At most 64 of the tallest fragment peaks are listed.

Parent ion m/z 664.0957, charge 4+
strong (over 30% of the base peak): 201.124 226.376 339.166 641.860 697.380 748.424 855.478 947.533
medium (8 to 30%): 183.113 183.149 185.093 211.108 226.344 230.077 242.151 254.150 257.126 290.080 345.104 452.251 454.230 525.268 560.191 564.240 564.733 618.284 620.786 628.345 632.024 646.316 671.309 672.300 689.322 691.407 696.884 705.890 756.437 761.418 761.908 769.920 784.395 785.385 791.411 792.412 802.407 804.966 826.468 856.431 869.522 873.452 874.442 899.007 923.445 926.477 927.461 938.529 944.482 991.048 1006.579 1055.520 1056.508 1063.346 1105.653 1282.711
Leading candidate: TVNDDQSPSTLNYLVHLQERPVK, 0.99
Formula: C115H185N33O39; Monoisotopic mass: 2652.3507 Da; Precursor error: +1.1 ppm; Share of listed intensity explained: 26%; Cleavages seen: 11 of 22; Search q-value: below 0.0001; Organism: Homo sapiens
Interpreted peaks:
183.113  b(2)-H2O
201.124  b(2)
345.104  internal NDD
632.024  y(16)+++
691.407  y(11)++
748.424  y(12)++
756.437  y(6)
804.966  y(13)++
869.522  y(7)
899.007  y(15)++
938.529  y(16)-H2O++
947.533  y(16)++
991.048  y(17)++
1006.579  y(8)
1105.653  y(9)

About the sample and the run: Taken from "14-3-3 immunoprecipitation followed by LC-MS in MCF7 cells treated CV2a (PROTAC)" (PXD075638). Taxon: Homo sapiens. Experimental condition: strain: MCF7; material: cells; extract: pan-14-3-3 immunoprecipitation. Digestion of the proteins employed trypsin. Instrument = Orbitrap Exploris 480; fragmentation = HCD.